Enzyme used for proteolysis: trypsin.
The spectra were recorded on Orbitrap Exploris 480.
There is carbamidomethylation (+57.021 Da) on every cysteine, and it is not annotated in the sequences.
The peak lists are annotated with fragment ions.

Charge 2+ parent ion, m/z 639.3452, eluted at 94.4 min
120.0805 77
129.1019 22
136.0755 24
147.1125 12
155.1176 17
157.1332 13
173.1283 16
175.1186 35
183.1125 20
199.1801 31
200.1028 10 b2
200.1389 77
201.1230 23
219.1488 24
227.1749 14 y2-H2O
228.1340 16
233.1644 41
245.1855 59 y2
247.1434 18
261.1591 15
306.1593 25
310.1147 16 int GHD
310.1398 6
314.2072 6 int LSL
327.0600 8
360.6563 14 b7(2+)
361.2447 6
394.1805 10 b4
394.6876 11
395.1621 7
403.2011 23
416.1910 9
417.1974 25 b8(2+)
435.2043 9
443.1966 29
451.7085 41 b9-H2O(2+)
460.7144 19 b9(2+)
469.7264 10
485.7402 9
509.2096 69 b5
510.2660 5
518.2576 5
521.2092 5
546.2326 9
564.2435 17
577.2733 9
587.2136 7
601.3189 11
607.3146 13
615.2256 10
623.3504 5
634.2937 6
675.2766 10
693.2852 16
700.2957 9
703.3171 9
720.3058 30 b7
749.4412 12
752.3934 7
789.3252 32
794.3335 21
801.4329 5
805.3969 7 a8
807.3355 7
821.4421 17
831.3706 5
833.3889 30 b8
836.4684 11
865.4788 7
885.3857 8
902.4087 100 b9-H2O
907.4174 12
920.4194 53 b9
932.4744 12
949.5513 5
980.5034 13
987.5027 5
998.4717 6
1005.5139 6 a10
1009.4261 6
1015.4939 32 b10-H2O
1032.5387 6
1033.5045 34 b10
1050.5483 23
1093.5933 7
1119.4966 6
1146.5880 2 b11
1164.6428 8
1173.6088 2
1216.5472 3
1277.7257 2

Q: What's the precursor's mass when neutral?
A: Taking the proton mass 1.00728 off the m/z and then multiplying by 2 gives 1276.676 Da.

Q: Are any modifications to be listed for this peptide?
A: Nope.

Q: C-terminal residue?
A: It is leucine or isoleucine (L/I).

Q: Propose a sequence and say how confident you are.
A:
1) AQGHDPNLSLLL [99%]

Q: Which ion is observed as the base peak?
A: Ion: b9-H2O. m/z: 902.4087. Corresponds to the first 9 residues (AQGHDPNLS), charge 1+ after loss of water.

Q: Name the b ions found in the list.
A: b2, b4, b5, b7, b8, b9, b10 and b11.

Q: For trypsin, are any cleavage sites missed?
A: Count: 0.